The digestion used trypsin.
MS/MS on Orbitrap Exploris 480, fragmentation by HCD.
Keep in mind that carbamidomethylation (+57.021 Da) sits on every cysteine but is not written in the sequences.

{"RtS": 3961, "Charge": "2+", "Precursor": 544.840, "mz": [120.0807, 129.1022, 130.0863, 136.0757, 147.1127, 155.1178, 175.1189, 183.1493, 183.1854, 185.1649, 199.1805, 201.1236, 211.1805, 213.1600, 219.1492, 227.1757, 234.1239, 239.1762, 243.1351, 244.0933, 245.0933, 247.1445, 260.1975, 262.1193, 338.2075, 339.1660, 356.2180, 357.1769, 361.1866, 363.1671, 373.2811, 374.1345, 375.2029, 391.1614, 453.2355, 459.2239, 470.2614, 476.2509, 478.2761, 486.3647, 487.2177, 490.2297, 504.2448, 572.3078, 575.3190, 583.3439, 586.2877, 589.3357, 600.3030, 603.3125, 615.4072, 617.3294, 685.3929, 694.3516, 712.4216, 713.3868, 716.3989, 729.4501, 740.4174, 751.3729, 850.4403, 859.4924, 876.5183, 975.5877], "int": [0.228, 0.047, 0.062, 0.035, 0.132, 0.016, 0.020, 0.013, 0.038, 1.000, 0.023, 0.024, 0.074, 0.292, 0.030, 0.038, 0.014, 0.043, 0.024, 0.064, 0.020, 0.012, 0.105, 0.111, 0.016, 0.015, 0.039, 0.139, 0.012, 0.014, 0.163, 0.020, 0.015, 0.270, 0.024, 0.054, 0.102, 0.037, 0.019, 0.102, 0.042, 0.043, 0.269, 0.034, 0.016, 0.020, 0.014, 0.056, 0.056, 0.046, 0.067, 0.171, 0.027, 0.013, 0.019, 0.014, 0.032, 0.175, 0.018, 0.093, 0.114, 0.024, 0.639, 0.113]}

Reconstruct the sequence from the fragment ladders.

The neutral mass calculated from the precursor m/z 544.840 and charge 2+ is 1087.665 Da.

y ladder, read from the C-terminal end, beginning with water plus a proton (19.018):
y1 147.1127: +128.0949 = K
y2 260.1975: +113.0848 = L/I
y3 373.2811: +113.0836 = L/I
y4 486.3647: +113.0836 = L/I
y5 615.4072: +129.0425 = E
y6 729.4501: +114.0429 = N
y7 876.5183: +147.0682 = F
y8 975.5877: +99.0694 = V
Last y ion to MH+: 113.09 = L/I

b ladder, starting at 1.007 for a proton, read from the N-terminus:
b2 213.1600: +212.1527 = a gap that could be L/I + V
b? 603.3125: +390.1525 = an unread stretch
b? 716.3989: +113.0864 = L/I
From the last b ion up to MH+ less water: 354.26 = an unread stretch

Record: peptide IVFNEILIK, matched; mass 1087.664 Da, calculated. These steps cannot tell L from I.

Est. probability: 0.99
Fragment annotation: Imm-F = 120.0807; y1-H2O = 129.1022; y1-NH3 = 130.0863; y1 = 147.1127; a2 = 185.1649; internal-IL-CO = 199.1805; b2 = 213.1600; internal-VF-CO = 219.1492; internal-IL = 227.1757; internal-FN-CO = 234.1239; internal-EI = 243.1351; internal-NE = 244.0933; internal-VF = 247.1445; y2 = 260.1975; internal-FN = 262.1193; internal-EIL-H2O = 338.2075; internal-NEI-H2O = 339.1660; internal-EIL = 356.2180; internal-NEI = 357.1769; internal-VFN = 361.1866; y3 = 373.2811; internal-FNE = 391.1614; internal-NEIL = 470.2614; y4 = 486.3647; internal-VFNE = 490.2297; internal-FNEI = 504.2448; a5 = 575.3190; b5-NH3 = 586.2877; b5 = 603.3125; y5 = 615.4072; y6-NH3 = 712.4216; b6 = 716.3989; y6 = 729.4501; y7-NH3 = 859.4924; y7 = 876.5183; y8 = 975.5877